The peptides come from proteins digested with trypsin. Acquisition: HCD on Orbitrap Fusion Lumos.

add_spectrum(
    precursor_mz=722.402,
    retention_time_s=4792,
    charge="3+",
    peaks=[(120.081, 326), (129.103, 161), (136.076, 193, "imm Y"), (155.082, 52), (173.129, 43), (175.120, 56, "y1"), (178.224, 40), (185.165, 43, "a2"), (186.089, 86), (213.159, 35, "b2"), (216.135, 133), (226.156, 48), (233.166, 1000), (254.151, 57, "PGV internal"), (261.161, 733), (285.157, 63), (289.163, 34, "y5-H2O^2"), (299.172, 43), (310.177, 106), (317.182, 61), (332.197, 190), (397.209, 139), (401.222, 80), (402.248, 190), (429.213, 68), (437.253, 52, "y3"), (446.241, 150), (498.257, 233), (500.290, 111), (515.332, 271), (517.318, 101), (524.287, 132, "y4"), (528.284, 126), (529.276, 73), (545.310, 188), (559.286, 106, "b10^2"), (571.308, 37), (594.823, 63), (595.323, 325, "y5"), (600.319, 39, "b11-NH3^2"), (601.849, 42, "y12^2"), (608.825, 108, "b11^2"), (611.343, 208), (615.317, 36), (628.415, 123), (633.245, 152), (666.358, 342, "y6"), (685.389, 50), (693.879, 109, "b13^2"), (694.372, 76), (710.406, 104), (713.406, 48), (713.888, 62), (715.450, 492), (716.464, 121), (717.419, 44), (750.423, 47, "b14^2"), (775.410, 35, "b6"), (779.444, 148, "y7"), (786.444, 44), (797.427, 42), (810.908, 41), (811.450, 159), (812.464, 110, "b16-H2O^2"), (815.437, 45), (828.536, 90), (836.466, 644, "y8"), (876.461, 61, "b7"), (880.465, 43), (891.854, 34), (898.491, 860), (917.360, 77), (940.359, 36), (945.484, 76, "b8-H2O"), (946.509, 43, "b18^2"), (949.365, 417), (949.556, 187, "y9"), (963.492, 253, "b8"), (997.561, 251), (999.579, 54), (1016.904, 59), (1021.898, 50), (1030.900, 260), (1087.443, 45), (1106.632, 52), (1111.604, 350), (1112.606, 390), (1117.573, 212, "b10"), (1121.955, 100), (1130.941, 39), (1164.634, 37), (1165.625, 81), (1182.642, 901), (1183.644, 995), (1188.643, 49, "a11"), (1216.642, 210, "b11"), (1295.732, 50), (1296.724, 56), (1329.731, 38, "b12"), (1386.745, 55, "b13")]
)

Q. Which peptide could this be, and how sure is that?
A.
1) VLYRQDTSPGVLGLAASYVR (90%)
Likely interfering peptide: C[Carbamidomethyl]C[Carbamidomethyl]TKPESERM[Oxidation]PC[Carbamidomethyl]TEDYLSLILNR (4+, m/z 722.83): y3 402.248, y4 515.332, y5 628.415, y6 715.450, y7 828.536, y9 1106.632